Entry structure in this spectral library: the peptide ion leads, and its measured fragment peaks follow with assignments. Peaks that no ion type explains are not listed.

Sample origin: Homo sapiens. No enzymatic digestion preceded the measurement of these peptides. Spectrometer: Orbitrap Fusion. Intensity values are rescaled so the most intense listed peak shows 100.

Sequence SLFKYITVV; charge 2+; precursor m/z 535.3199
[84.081, 9] [imm(K-NH3)]
[86.096, 23] [imm(L/I)]
[118.086, 36] [y1]
[120.081, 13] [imm(F)]
[136.076, 4] [imm(Y)]
[173.129, 46] [a2]
[197.129, 1] [internal IT-H2O]
[201.124, 27] [b2]
[215.139, 2] [internal IT]
[217.155, 14] [y2]
[249.160, 2] [internal YI-CO]
[276.171, 11] [internal FK]
[277.155, 2] [internal YI]
[318.203, 4] [y3]
[330.180, 1] [b3-H2O]
[348.192, 4] [b3]
[360.193, 3] [internal YIT-H2O]
[378.202, 2] [internal YIT]
[427.247, 2] [b7++]
[435.261, 1] [y7++]
[439.235, 3] [internal FKY]
[459.261, 2] [b4-NH3]
[476.288, 4] [b4]
[506.299, 3] [internal KYIT]
[552.319, 3] [internal LFKY]
[611.358, 1] [a5]
[621.341, 6] [b5-H2O]
[639.352, 13] [b5]
[722.447, 6] [y6]
[724.438, 2] [a6]
[734.424, 4] [b6-H2O]
[752.435, 30] [b6]
[825.487, 3] [a7]
[835.472, 55] [b7-H2O]
[851.503, 2] [y7-H2O]
[853.483, 68] [b7]
[869.514, 48] [y7]
[924.556, 4] [a8]
[934.541, 73] [b8-H2O]
[952.551, 100] [b8]
[1069.633, 58] [p]
Certainty: almost certain

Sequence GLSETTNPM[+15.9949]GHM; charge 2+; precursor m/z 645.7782
[110.071, 1] [imm(H)]
[143.118, 6] [a2]
[171.112, 3] [b2]
[240.135, 1] [b3-H2O]
[258.145, 1] [b3]
[287.118, 2] [y2]
[344.139, 3] [y3]
[524.229, 4] [y5-CH4SO]
[551.720, 1] [y10-H2O++]
[588.228, 13] [y5]
[638.269, 1] [y6-CH4SO]
[702.270, 4] [y6]
[703.326, 1] [b7]
[803.318, 6] [y7]
[840.370, 1] [y8-CH4SO]
[904.364, 8] [y8]
[1033.408, 3] [y9]
[1056.443, 2] [y10-CH4SO]
[1120.440, 12] [y10]
[1290.545, 100] [p]
Certainty: almost certain

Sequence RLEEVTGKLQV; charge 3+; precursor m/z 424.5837
[102.055, 4] [imm(E)]
[112.087, 2] [imm(R-NH3)]
[118.086, 5] [y1]
[186.124, 6] [internal GK]
[228.135, 3] [y2-H2O]
[229.118, 3] [y2-NH3]
[242.150, 3] [internal LQ]
[242.198, 3] [a2]
[246.145, 2] [y2]
[253.166, 2] [b2-NH3]
[270.193, 7] [b2]
[287.172, 4] [internal TGK]
[299.208, 2] [internal GKL]
[314.177, 2] [b5++]
[314.686, 2] [y6-NH3++]
[342.202, 2] [y3-NH3]
[359.229, 2] [y3]
[371.240, 8] [a3]
[381.225, 2] [b3-H2O]
[382.209, 3] [b3-NH3]
[399.235, 20] [b3]
[400.255, 9] [internal TGKL]
[427.267, 2] [internal GKLQ]
[487.325, 2] [y4]
[500.283, 29] [a4]
[511.252, 2] [b4-NH3]
[527.319, 4] [y5-NH3]
[528.278, 100] [b4]
[544.345, 26] [y5]
[568.825, 1] [b10-H2O++]
[599.352, 11] [a5]
[609.336, 2] [b5-H2O]
[627.346, 40] [b5]
[645.393, 61] [y6]
[710.381, 3] [b6-H2O]
[728.395, 13] [b6]
[744.461, 4] [y7]
[767.406, 1] [b7-H2O]
[785.417, 3] [b7]
[1008.583, 5] [b9-H2O]
[1026.595, 4] [b9]
[1137.631, 5] [b10-NH3]
[1154.653, 19] [b10]
[1271.729, 1] [p]
Certainty: almost certain

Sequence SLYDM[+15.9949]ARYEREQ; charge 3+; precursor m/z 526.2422
[136.075, 4] [imm(Y)]
[173.128, 17] [a2]
[201.123, 5] [b2]
[724.327, 2] [y5]
[863.400, 1] [y6-NH3]
[934.436, 1] [y7-NH3]
[951.464, 1] [y7]
[1034.504, 5] [y8-CH4SO]
[1098.502, 4] [y8]
[1149.531, 4] [y9-CH4SO]
[1213.529, 9] [y9]
[1312.593, 29] [y10-CH4SO]
[1358.581, 1] [y10-H2O]
[1376.593, 100] [y10]
[1425.679, 1] [y11-CH4SO]
[1489.676, 3] [y11]
[1576.708, 40] [p]
Certainty: almost certain